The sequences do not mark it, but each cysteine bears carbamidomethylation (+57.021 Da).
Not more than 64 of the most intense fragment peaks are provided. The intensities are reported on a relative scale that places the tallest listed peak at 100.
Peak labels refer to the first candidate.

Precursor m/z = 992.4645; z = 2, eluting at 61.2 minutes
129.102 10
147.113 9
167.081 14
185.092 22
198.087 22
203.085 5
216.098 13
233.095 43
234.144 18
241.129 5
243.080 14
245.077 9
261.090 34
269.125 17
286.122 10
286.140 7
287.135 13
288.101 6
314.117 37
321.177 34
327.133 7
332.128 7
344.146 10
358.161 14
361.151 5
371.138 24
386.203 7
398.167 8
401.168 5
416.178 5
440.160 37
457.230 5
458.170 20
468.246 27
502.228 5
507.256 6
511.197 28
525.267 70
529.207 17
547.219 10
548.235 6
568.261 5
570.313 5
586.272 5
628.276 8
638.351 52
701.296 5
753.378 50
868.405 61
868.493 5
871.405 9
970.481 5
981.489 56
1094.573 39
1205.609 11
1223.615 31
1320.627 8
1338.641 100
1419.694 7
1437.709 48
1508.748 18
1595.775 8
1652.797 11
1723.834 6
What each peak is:
  129.102 y1-H2O
  147.113 y1
  198.087 internal AGS-H2O
  203.085 internal MA
  216.098 internal AGS
  233.095 a2
  234.144 y2
  243.080 b2-H2O
  245.077 internal DE
  261.090 b2
  286.140 internal AVD
  287.135 internal AGSA
  314.117 b3-H2O
  321.177 y3
  332.128 b3
  344.146 internal VDE
  358.161 internal DEL
  371.138 b4-H2O
  401.168 internal DDLG
  457.230 internal VDEL
  458.170 b5-H2O
  468.246 y4
  507.256 y5-H2O
  525.267 y5
  529.207 b6-H2O
  547.219 b6
  628.276 b7-H2O
  638.351 y6
  753.378 y7
  868.405 y8
  981.489 y9
  1094.573 y10
  1205.609 y11-H2O
  1223.615 y11
  1320.627 y12-H2O
  1338.641 y12
  1419.694 y13-H2O
  1437.709 y13
  1508.748 y14
  1595.775 y15
  1652.797 y16
  1723.834 y17
Rank 1: EMAGSAVDELLDDLGFSSK [high]
Modified residues: none
Monoisotopic mass: 1982.9143 Da
Mass error: +0.1 ppm
Precursor neutral mass: 1982.914 Da

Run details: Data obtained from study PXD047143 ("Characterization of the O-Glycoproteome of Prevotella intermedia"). Sampled organism(s): Prevotella intermedia ATCC 25611 = DSM 20706. Conditions of this sample: strain: ATCC 25611. The digest was prepared with trypsin. Acquisition instrument: Orbitrap Fusion Lumos.